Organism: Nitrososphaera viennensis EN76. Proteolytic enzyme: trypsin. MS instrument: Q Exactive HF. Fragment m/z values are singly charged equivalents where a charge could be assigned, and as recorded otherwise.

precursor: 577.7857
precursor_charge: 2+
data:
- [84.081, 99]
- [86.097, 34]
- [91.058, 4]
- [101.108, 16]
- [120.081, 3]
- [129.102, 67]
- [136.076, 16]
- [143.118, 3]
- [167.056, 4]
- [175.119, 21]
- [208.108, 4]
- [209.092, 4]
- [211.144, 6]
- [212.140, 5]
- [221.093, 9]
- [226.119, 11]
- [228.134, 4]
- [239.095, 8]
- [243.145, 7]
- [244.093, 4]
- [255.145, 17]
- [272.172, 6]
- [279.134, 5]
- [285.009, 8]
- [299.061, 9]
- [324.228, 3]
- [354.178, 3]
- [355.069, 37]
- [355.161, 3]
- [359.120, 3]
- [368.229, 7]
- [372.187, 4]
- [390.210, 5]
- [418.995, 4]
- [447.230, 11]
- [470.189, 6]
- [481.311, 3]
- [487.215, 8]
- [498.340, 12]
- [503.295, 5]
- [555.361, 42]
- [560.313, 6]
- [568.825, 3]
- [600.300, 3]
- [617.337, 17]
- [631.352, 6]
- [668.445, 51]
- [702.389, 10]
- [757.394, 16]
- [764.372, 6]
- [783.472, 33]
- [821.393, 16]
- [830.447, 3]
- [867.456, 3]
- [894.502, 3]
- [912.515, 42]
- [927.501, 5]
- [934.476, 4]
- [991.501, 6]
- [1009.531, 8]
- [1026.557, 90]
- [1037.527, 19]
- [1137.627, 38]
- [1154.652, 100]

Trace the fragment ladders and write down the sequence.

At charge 2+, a precursor m/z of 577.7857 gives a neutral mass of 1153.557 Da.

The y series is read from the C-terminus and starts from water plus a proton (19.018):
y1 175.119: +156.101 = R
y3 390.210: +215.091 = tentatively N + T, or Q + S, order unknown
y4 447.230: +57.020 = G
y5 560.313: +113.083 = L/I
y6 617.337: +57.024 = G
y7 764.372: +147.035 = M(+15.99)
y8 821.393: +57.021 = G
y9 934.476: +113.083 = L/I
y10 991.501: +57.025 = G
From the last y ion to the whole peptide (MH+): 163.06 = Y

Partial sequence: YGLGM[+15.9949]GLG[215.091 Da]R. L = Leu or Ile.

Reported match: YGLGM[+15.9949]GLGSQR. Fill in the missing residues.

The gap of 215.091 is SQ, calculated 215.091.
Peptide mass: 1153.555 Da (calculated).

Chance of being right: 99%
Annotation:
- 86.097: imm(L/I)
- 136.076: imm(Y)
- 175.119: y1
- 221.093: b2
- 390.210: y3
- 447.230: y4
- 560.313: y5
- 617.337: y6
- 757.394: y8-CH4SO
- 764.372: y7
- 821.393: y8
- 927.501: y10-CH4SO
- 934.476: y9
- 991.501: y10